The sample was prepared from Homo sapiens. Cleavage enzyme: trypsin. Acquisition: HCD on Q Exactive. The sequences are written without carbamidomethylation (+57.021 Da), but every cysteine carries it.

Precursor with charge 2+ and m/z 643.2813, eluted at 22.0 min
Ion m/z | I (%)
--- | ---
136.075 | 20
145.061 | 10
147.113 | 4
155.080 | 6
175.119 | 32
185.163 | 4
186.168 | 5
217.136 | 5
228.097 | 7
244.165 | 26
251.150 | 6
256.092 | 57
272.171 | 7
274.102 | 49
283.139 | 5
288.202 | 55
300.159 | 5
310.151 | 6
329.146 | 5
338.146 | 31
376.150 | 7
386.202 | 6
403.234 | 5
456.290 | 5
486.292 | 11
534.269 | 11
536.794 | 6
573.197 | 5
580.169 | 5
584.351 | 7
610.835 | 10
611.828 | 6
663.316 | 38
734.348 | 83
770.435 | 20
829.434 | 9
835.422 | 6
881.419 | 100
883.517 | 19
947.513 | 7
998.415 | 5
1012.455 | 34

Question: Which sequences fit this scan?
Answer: GSEMFAEMDLR
Posterior probability: 99%

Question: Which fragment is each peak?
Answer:
* 145.061 = b2
* 175.119 = y1
* 256.092 = b3-H2O
* 274.102 = b3
* 288.202 = y2
* 386.202 = y3-NH3
* 403.234 = y3
* 534.269 = y4
* 663.316 = y5
* 734.348 = y6
* 881.419 = y7
* 1012.455 = y8

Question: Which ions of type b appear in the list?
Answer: b2 and b3.

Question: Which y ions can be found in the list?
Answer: y1, y2, y3, y4, y5, y6, y7 and y8.